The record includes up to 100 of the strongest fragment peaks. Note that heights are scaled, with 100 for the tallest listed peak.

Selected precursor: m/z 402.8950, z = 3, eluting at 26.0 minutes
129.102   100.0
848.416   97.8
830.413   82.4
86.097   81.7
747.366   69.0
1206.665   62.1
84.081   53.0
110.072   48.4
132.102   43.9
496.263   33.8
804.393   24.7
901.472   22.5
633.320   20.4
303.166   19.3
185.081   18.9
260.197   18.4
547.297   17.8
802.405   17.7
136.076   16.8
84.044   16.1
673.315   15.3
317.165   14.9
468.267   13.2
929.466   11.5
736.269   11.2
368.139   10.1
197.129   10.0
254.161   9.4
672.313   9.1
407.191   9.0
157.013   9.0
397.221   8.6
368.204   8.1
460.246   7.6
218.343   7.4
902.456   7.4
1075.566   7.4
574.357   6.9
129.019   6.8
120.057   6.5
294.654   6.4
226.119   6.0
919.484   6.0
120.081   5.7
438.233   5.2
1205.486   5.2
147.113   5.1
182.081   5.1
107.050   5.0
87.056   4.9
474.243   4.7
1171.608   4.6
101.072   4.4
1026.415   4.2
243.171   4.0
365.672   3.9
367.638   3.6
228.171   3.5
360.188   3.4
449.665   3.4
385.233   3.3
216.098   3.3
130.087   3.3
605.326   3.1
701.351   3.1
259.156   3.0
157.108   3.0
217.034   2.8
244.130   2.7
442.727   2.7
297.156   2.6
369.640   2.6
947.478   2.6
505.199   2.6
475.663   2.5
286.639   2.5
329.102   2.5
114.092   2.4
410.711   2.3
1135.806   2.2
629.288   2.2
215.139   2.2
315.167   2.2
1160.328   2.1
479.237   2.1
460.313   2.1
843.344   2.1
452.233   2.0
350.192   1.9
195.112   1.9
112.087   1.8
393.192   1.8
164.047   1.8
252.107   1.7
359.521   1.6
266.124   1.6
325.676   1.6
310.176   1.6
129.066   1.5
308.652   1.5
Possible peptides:
1) RPNQHNTVKL, probability 0.99
Calculated monoisotopic mass: 1205.6629 Da | Precursor mass error: +0.2 ppm | Intensity explained: 55% | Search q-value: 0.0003 | Species: Homo sapiens | Neutral mass: 1205.663 Da | Residues whose order the peaks leave open: R1-P2
Identified fragments: 848.416 = b7 | 86.097 = imm. L/I | 747.366 = b6 | 1206.665 = precursor | 84.081 = imm. K-NH3 | 110.072 = imm. H | 132.102 = y1 | 496.263 = b4 | 633.320 = b5 | 260.197 = y2 | 84.044 = imm. Q-NH3 | 317.165 = b5 2+ | 468.267 = a4 | 929.466 = b8-H2O | 254.161 = b2 | 397.221 = precursor-NH3 3+ | 368.204 = b3 | 1075.566 = b9 | 574.357 = y5 | 919.484 = a8 | 87.056 = imm. N | 474.243 = b8 2+ | 101.072 = imm. Q | 243.171 = y2-NH3 | 365.672 = b6-NH3 2+ | 228.171 = VK internal | 216.098 = NT internal | 605.326 = a5 | 297.156 = NTV-H2O internal | 947.478 = b8 | 114.092 = y1-H2O | 315.167 = NTV internal | 479.237 = b4-NH3 | 460.313 = y4 | 350.192 = b3-H2O | 112.087 = imm. R-NH3 | 252.107 = HN internal | 266.124 = QH internal | 308.652 = b5-NH3 2+

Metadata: Organism: Homo sapiens. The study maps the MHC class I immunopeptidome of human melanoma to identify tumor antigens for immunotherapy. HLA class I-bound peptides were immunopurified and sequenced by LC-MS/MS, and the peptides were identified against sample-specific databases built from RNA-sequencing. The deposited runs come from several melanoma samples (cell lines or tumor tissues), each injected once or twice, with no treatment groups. Recorded for this sample: extract: MHC class I immunoprecipitated peptides. Which protease was used? None; the peptides were measured undigested. Run on orbitrap.